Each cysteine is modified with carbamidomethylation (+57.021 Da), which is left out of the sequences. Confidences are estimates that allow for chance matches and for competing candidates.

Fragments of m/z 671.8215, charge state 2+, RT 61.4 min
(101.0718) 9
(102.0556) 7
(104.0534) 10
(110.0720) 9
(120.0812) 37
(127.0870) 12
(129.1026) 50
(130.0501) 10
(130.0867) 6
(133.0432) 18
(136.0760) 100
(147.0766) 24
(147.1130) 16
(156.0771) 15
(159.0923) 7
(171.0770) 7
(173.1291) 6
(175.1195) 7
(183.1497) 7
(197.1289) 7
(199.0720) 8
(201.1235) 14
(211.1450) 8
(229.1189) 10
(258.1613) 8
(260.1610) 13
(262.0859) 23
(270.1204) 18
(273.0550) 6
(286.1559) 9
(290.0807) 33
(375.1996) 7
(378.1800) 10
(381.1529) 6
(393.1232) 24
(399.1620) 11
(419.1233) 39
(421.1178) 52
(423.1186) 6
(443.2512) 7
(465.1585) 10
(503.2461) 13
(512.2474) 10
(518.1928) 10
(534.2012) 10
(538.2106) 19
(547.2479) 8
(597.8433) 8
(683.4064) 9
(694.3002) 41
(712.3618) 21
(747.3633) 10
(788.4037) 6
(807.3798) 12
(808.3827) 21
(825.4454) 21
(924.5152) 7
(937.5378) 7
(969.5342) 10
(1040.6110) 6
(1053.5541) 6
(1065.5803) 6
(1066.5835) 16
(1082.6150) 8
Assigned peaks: [(156.0771, "y_1 +H"), (270.1204, "y_2 +N"), (399.1620, "y_3 +E"), (512.2474, "y_4 +L"), (712.3618, "y_6 +SL"), (825.4454, "y_7 +L"), (924.5152, "y_8 +V"), (1053.5541, "y_9 +E"), (290.0807, "b_2 +CE"), (419.1233, "b_3 +E"), (518.1928, "b_4 +V"), (381.1529, "y_3-H2O"), (133.0432, "a_1"), (262.0859, "a_2"), (443.2512, "int(SLLE)"), (102.0556, "imm(E)"), (110.0720, "imm(H)")]
Potential peptides: {"CEEVLSLLENH": "99%"}
Mods: only the fixed ones
Molecular formula: C56H91N15O21S
Calculated mass: 1341.6235 Da
Explained intensity: 27%
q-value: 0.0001
Protein match: 14-3-3-like protein 2 (LOC116301142, A0A6P8IGQ7)
Position in protein: 96-106
Precursor neutral mass: 1341.628 Da
Termini: one end was not made by the enzyme
Order not fixed by the main ion series: C1-E2, S6-L7

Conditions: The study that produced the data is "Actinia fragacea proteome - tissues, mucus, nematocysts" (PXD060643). The specimen is from Actinia fragacea. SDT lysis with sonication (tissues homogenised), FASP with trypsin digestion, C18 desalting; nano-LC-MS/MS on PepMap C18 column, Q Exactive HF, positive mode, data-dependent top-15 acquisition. Conditions of this sample: extract: SDT buffer protein extract, trypsin digest. The protease here was trypsin. Instrument: Q Exactive HF; fragmentation: HCD.